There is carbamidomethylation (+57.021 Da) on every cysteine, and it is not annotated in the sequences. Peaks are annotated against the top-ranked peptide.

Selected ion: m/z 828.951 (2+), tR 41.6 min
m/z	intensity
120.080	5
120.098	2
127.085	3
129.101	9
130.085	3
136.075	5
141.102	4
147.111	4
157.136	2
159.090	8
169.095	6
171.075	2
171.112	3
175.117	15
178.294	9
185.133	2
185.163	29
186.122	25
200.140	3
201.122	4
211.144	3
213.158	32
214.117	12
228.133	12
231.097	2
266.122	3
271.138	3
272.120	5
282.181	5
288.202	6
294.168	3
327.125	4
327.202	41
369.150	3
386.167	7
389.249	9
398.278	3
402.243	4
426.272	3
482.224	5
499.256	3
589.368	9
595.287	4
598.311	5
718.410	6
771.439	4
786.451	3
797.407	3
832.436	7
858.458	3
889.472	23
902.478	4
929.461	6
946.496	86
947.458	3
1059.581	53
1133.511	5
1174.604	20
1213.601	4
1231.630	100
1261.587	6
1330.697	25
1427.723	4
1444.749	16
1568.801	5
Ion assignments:
175.117,y(1) +R
288.202,y(2) +L
389.249,y(3) +T
589.368,y(5) +TV
718.410,y(6) +E
832.436,y(7) +N
889.472,y(8) +G
946.496,y(9) +G
1059.581,y(10) +I
1174.604,y(11) +D
1231.630,y(12) +G
1330.697,y(13) +V
1444.749,y(14) +N
213.158,b(2) +VL
327.202,b(3) +N
426.272,b(4) +V
598.311,b(6) +GD
929.461,y(9)-NH3
1213.601,y(12)-H2O
1427.723,y(14)-NH3
185.163,a(2)
398.278,a(4)
171.112,internal IG
186.122,internal NV-CO
200.140,internal LN-CO
201.122,internal TV
214.117,internal NV
228.133,internal LN
231.097,internal ET
271.138,internal NVG
386.167,internal NVGD
What it could be:
- VLNVGDIGGNETVTLR (confidence 0.99)
Modifications: none; Elemental formula: C70H121N21O25; Matched intensity: 80%; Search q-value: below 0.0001; Source protein: Protein-glutamine gamma-glutamyltransferase K (Tgm1, Q9JLF6); Observed mass: 1655.887 Da; Order not fixed by the main ion series: V1-L2, T12-V13

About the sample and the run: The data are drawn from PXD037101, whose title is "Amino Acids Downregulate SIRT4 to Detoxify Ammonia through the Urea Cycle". Species of origin: Mus musculus. Conditions of this sample: material: liver; extract: carbamyl-lysine peptide immunoenrichment. Cleaved with trypsin. Fragmentation by HCD; spectra measured on Orbitrap Fusion Lumos.